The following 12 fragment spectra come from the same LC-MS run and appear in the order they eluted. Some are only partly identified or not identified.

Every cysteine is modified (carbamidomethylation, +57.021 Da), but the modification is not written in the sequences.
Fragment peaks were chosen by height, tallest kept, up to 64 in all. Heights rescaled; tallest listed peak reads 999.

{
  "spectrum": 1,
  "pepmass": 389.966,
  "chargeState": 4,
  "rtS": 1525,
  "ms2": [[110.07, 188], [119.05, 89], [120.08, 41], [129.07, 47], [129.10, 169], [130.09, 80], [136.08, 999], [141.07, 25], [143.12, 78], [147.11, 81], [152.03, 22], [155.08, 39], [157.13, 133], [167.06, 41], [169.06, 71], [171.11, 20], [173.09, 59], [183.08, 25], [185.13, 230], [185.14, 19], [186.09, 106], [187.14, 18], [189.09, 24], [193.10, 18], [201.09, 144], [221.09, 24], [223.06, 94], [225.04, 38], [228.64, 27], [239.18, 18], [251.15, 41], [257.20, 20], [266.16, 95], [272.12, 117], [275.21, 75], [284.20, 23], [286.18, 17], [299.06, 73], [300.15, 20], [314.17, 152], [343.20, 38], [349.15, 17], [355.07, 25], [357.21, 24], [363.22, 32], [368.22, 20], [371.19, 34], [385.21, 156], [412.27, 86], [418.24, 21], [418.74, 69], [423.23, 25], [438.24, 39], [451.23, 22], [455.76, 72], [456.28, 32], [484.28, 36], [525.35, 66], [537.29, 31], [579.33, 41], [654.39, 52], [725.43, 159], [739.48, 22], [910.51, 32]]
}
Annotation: y1 at 147.11 | y2 at 275.21 | y3 at 412.27 | y4 at 525.35 | y5 at 654.39 | y6 at 725.43 | y6^2+ at 363.22 | y8 at 910.51 | y8^2+ at 455.76 | y9^2+ at 537.29 | b2 at 185.13 | b3 at 314.17 | b4 at 385.21 | b5 at 484.28 | y1-H2O at 129.10 | y1-NH3 at 130.09 | y2-H2O at 257.20 | y7-H2O^2+ at 418.24 | y7-NH3^2+ at 418.74 | a2 at 157.13 | a3 at 286.18 | a4 at 357.21 | a5 at 456.28 | internal AV-CO at 143.12 | internal AV at 171.11 | internal AE-CO at 173.09 | internal AE-H2O at 183.08 | internal GQ at 186.09 | internal YG-CO at 193.10 | internal AE at 201.09 | internal YG at 221.09 | internal IH at 251.15 | internal HK at 266.16 | internal AEA at 272.12 | internal EAV at 300.15 | internal YGQ at 349.15 | internal AEAV at 371.19 | internal AEIH at 451.23 | immonium H at 110.07 | immonium Y at 136.08
Candidate sequences:
  LAEAVYGQAEIHKK [confident]
Calculated monoisotopic mass: 1555.8358 Da

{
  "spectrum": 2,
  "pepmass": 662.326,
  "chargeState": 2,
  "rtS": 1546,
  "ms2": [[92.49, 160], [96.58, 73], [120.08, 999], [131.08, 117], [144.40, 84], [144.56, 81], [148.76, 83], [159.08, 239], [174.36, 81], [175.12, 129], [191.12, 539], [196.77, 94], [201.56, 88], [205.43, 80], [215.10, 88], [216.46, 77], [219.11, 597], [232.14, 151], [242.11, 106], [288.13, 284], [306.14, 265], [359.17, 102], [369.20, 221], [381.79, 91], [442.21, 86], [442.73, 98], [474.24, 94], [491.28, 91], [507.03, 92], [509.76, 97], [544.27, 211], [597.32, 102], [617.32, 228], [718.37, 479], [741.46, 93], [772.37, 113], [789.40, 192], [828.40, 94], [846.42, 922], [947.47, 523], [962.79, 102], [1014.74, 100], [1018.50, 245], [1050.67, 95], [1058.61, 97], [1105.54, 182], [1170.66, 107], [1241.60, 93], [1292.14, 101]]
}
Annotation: y1 at 175.12 | y2 at 232.14 | y3 at 369.20 | y5 at 617.32 | y6 at 718.37 | y7 at 789.40 | y8 at 846.42 | y9 at 947.47 | y9^2+ at 474.24 | y10 at 1018.50 | y10^2+ at 509.76 | y11 at 1105.54 | b2 at 219.11 | b3 at 306.14 | y7-NH3 at 772.37 | y11-H2O^2+ at 544.27 | b3-H2O at 288.13 | b4-H2O at 359.17 | a2 at 191.12 | internal AS-CO at 131.08 | internal AS at 159.08 | immonium F at 120.08
Candidate sequences:
  FASATGATTFHGR [confident]
Calculated monoisotopic mass: 1322.6367 Da

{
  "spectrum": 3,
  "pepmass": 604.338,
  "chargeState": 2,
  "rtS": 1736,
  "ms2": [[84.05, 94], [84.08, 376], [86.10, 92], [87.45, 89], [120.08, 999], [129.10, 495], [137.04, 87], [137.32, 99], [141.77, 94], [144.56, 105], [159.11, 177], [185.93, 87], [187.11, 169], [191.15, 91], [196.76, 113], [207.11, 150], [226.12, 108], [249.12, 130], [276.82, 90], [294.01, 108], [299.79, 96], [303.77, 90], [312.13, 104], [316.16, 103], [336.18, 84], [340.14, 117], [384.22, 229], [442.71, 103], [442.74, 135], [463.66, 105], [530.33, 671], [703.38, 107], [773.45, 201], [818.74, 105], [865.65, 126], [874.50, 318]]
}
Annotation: y5 at 530.33 | y8 at 773.45 | y9 at 874.50 | b2 at 187.11 | y1-H2O at 129.10 | b3-H2O at 316.16 | a2 at 159.11 | internal FT at 249.12 | internal PTGK at 384.22 | immonium K-NH3 at 84.08 | immonium F at 120.08
Candidate sequences:
  VSFTGSVPTGKK [fairly confident]
Calculated monoisotopic mass: 1206.6608 Da

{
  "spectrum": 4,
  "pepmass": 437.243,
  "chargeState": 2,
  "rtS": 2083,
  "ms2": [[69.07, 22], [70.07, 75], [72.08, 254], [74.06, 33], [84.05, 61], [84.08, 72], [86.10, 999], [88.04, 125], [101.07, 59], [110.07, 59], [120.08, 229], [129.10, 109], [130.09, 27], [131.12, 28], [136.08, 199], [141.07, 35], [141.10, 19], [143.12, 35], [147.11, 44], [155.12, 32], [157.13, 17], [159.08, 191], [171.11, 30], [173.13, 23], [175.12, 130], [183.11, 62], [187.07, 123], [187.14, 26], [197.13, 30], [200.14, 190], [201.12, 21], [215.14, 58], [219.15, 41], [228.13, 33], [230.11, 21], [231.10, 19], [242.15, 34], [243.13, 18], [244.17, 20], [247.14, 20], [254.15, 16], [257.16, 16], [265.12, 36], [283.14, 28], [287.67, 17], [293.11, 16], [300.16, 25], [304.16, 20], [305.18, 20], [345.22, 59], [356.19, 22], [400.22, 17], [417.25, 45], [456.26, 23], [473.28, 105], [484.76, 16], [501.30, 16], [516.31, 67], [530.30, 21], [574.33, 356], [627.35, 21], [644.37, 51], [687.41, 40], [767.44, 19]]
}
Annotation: y1 at 175.12 | y3 at 345.22 | y4 at 473.28 | y5 at 574.33 | y5^2+ at 287.67 | y6 at 687.41 | b2 at 187.07 | b3 at 300.16 | y2-NH3 at 257.16 | y4-NH3 at 456.26 | a1 at 88.04 | a2 at 159.08 | internal AV-CO at 143.12 | internal AV at 171.11 | internal IT-CO at 187.14 | internal IT-H2O at 197.13 | internal IT at 215.14 | internal TQ at 230.11 | internal TQAV at 400.22 | immonium V at 72.08 | immonium T at 74.06 | immonium Q-NH3 at 84.05 | immonium L/I at 86.10 | immonium Q at 101.07
Candidate sequences:
  DAITQAVR [confident]
Calculated monoisotopic mass: 872.4716 Da

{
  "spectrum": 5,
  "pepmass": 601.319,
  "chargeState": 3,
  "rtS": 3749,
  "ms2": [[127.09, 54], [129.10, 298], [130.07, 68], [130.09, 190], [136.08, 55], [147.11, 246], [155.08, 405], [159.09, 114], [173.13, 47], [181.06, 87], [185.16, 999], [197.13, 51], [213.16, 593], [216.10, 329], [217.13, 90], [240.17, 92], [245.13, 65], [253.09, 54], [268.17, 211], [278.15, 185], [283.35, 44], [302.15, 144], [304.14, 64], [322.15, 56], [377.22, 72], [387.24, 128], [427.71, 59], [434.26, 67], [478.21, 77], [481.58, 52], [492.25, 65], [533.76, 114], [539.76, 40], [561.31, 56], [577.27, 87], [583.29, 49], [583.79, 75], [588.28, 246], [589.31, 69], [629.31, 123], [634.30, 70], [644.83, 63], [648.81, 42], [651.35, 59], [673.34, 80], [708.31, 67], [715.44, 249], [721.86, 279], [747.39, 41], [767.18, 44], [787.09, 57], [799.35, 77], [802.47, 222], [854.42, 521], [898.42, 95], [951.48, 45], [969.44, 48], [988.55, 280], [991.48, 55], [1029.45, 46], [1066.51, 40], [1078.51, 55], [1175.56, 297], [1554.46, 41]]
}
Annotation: y1 at 147.11 | y2 at 278.15 | y3 at 377.22 | y4 at 492.25 | y5 at 629.31 | y7 at 854.42 | y7^2+ at 427.71 | y8 at 991.48 | y9 at 1078.51 | y9^2+ at 539.76 | y10 at 1175.56 | y10^2+ at 588.28 | y11^2+ at 644.83 | y12^2+ at 673.34 | y13^2+ at 721.86 | y13^3+ at 481.58 | b2 at 213.16 | y1-H2O at 129.10 | y1-NH3 at 130.09 | a2 at 185.16 | internal PG-CO at 127.09 | internal PG at 155.08 | internal FP-CO at 217.13 | internal FP at 245.13 | internal HD at 253.09 | internal PGL at 268.17 | internal FPG at 302.15 | internal PSH-H2O at 304.14 | internal PSH at 322.15 | internal PQHD at 478.21 | internal PQHDV at 577.27 | internal PGLPSH at 589.31 | internal PQHDVM at 708.31
Candidate sequences:
  VIFPGLPSHPQHDVMK [confident]
Calculated monoisotopic mass: 1800.9345 Da

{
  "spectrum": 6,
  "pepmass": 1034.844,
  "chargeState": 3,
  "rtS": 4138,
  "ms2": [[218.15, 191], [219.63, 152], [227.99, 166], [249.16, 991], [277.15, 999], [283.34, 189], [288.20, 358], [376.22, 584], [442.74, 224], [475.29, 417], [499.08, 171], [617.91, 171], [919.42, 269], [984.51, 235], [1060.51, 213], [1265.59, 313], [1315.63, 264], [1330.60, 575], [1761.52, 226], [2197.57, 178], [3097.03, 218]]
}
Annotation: y2 at 218.15 | y13 at 1330.60 | b2 at 277.15 | b3 at 376.22 | b4 at 475.29 | b9 at 984.51 | a2 at 249.16
Candidate sequences:
  YIVVVTDGHPITGYKEPCGGVQEAANEAK [tentative]

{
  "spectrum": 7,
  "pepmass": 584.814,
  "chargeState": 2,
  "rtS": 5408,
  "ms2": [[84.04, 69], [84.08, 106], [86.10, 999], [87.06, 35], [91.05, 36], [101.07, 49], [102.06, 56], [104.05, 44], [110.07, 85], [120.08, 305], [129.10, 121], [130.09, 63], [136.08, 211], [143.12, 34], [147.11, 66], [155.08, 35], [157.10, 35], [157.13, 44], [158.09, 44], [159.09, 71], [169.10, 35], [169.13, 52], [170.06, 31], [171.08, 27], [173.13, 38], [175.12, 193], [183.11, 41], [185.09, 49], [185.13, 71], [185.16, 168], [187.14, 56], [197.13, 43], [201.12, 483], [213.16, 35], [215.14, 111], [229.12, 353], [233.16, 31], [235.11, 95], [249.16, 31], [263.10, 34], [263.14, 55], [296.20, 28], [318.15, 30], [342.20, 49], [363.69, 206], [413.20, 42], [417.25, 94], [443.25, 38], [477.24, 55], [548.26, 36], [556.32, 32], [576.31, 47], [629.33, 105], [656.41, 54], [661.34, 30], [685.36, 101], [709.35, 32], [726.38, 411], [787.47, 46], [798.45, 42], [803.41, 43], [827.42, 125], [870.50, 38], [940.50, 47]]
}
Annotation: y1 at 175.12 | y3 at 417.25 | y5 at 629.33 | y6 at 726.38 | y6^2+ at 363.69 | y7 at 827.42 | y8 at 940.50 | b2 at 229.12 | b3 at 342.20 | b4 at 443.25 | y1-NH3 at 158.09 | y6-NH3 at 709.35 | a2 at 201.12 | internal LT-CO at 187.14 | internal LT-H2O at 197.13 | internal LT at 215.14 | immonium E-H2O at 84.04 | immonium L/I at 86.10 | immonium E at 102.06
Candidate sequences:
  DILTPPDLER [confident]
Calculated monoisotopic mass: 1167.6136 Da

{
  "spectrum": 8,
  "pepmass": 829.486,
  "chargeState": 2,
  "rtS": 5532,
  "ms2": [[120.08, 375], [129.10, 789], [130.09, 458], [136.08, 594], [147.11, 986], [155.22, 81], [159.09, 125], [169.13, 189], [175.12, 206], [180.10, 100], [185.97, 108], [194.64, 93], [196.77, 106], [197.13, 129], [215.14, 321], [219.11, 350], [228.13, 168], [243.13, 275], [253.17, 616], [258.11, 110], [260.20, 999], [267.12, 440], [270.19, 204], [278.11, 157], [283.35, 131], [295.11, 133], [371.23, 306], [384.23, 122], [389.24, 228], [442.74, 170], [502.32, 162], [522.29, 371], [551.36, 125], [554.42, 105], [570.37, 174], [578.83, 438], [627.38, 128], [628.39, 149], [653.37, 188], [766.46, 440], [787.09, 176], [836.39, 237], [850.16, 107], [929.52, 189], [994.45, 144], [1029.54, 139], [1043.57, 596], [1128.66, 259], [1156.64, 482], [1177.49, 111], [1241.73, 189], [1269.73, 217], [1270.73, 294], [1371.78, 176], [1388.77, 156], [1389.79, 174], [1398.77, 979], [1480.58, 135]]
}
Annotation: y1 at 147.11 | y2 at 260.20 | y3 at 389.24 | y4 at 502.32 | y12 at 1388.77 | b2 at 270.19 | b6 at 653.37 | b7 at 766.46 | b8 at 929.52 | b9 at 1043.57 | b9^2+ at 522.29 | b10 at 1156.64 | b10^2+ at 578.83 | b11 at 1269.73 | b12 at 1398.77 | y1-H2O at 129.10 | y1-NH3 at 130.09 | y3-H2O at 371.23 | b2-NH3 at 253.17 | a10 at 1128.66 | a11 at 1241.73 | internal IE-CO at 215.14 | internal NI at 228.13 | internal IE at 243.13 | internal YN at 278.11 | immonium Y at 136.08 | b11 13C at 1270.73
Candidate sequences:
  LRPASQLYNIIEIK [confident]
Calculated monoisotopic mass: 1656.9563 Da

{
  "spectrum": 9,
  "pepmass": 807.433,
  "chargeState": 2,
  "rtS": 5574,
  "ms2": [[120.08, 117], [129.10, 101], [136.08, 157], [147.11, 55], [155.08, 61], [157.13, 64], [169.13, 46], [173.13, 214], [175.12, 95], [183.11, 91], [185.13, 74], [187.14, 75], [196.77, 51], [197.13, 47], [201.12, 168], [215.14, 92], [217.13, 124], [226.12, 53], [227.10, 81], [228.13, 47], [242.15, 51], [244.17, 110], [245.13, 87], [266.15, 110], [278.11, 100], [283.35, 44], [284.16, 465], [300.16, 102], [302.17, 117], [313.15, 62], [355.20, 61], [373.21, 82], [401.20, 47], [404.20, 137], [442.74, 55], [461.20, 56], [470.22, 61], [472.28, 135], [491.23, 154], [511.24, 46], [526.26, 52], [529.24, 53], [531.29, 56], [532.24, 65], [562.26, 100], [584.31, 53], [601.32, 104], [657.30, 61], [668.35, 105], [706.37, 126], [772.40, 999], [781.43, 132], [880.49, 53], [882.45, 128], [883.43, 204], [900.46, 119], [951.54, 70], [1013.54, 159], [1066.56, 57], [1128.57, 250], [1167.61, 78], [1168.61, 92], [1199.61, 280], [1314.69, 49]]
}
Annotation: y1 at 147.11 | y2 at 244.17 | y3 at 404.20 | y4 at 491.23 | y5 at 562.26 | y7 at 772.40 | y8 at 900.46 | y9 at 1013.54 | y10 at 1128.57 | y11 at 1199.61 | b2 at 201.12 | b3 at 302.17 | b6 at 601.32 | y1-H2O at 129.10 | y8-H2O at 882.45 | y8-NH3 at 883.43 | b2-H2O at 183.11 | b3-H2O at 284.16 | a2 at 173.13 | internal LA-CO at 157.13 | internal LA at 185.13 | internal TL-CO at 187.14 | internal TL-H2O at 197.13 | internal TL at 215.14 | internal QP at 226.12 | internal LQ at 242.15 | internal LAD at 300.16 | internal STLA at 373.21 | internal TLAD at 401.20 | internal PLASC at 529.24
Candidate sequences:
  ISTLADLQPLASCPK [confident]
Calculated monoisotopic mass: 1612.8494 Da

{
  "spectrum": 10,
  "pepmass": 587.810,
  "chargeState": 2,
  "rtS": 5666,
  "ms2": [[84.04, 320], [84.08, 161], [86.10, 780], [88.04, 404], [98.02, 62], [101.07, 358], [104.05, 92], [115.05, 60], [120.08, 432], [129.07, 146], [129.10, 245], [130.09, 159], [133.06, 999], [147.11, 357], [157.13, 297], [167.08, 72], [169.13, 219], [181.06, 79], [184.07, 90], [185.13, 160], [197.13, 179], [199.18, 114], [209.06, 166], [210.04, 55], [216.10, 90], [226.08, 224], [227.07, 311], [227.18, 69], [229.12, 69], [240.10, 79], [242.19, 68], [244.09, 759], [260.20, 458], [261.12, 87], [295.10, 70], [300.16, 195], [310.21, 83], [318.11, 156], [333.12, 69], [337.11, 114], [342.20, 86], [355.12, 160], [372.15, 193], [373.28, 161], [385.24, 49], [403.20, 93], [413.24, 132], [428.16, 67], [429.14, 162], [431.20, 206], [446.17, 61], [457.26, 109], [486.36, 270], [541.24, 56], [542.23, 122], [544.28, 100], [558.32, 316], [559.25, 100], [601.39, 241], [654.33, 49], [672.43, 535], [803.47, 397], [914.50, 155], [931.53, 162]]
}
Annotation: y1 at 147.11 | y2 at 260.20 | y3 at 373.28 | y4 at 486.36 | y5 at 601.39 | y6 at 672.43 | y7 at 803.47 | y8 at 931.53 | b2 at 244.09 | b3 at 372.15 | y1-H2O at 129.10 | y1-NH3 at 130.09 | y2-H2O at 242.19 | y8-NH3 at 914.50 | y8-H2O^2+ at 457.26 | b2-H2O at 226.08 | b2-NH3 at 227.07 | b3-NH3 at 355.12 | a1 at 88.04 | a2 at 216.10 | internal LI-CO at 199.18 | internal LI at 227.18 | internal DL at 229.12 | internal ADL at 300.16 | internal MAD at 318.11 | internal DLI at 342.20 | internal ADLI at 413.24 | internal MADL at 431.20 | internal QMAD at 446.17 | immonium Q-NH3 at 84.04 | immonium K-NH3 at 84.08 | immonium L/I at 86.10 | immonium Q at 101.07 | immonium M at 104.05
Candidate sequences:
  DQQMADLILK [confident]
Calculated monoisotopic mass: 1173.6064 Da

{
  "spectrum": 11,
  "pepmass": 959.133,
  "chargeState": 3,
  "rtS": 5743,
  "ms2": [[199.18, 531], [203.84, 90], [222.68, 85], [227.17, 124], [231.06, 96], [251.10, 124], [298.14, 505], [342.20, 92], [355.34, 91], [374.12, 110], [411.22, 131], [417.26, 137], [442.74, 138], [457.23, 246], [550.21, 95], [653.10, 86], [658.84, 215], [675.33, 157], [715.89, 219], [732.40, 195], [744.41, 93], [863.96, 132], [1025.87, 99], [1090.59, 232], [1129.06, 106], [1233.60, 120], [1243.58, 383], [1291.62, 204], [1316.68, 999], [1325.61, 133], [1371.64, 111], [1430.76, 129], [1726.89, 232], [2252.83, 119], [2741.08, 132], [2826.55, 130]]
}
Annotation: y3 at 417.26 | y6 at 732.40 | y10 at 1090.59 | y12 at 1316.68 | y12^2+ at 658.84 | y16 at 1726.89 | y16^2+ at 863.96 | b2 at 227.17 | b3 at 342.20 | b4 at 457.23 | a2 at 199.18 | internal DD at 231.06 | internal EPA at 298.14 | internal DEE at 374.12 | internal PAEL at 411.22
Candidate sequences:
  LIDDYGVDEEPAELPEGTSLTVDNKR [fairly confident]
Calculated monoisotopic mass: 2874.3771 Da

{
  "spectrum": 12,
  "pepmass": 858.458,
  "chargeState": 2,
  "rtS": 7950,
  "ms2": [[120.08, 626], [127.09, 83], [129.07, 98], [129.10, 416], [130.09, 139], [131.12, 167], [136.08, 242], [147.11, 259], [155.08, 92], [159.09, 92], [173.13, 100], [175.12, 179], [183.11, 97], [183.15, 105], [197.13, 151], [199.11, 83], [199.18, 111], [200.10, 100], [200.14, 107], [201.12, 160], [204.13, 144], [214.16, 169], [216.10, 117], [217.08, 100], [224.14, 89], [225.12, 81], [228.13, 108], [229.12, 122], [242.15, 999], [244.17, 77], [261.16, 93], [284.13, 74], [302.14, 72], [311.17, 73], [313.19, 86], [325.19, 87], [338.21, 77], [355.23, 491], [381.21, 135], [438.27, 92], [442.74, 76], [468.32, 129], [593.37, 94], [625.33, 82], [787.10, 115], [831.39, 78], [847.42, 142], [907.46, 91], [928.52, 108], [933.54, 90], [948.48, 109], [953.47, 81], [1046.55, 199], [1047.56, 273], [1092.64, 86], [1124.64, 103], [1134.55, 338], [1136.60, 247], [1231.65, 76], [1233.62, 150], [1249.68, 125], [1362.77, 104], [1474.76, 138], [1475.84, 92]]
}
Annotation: y1 at 175.12 | y6 at 847.42 | y7 at 948.48 | y8 at 1134.55 | y9 at 1233.62 | y12 at 1474.76 | b2 at 242.15 | b3 at 313.19 | b2-H2O at 224.14 | b2-NH3 at 225.12 | a2 at 214.16 | immonium W at 159.09
Candidate sequences:
  LQAGLVWTNCWLVR [confident]
Calculated monoisotopic mass: 1714.8977 Da

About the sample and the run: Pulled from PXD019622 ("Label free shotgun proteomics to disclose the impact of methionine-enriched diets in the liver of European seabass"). The sample comes from Dicentrarchus labrax. Experimental condition: material: liver; time: 85 days of feeding. Cleavage enzyme: trypsin. Acquisition was done on Q Exactive.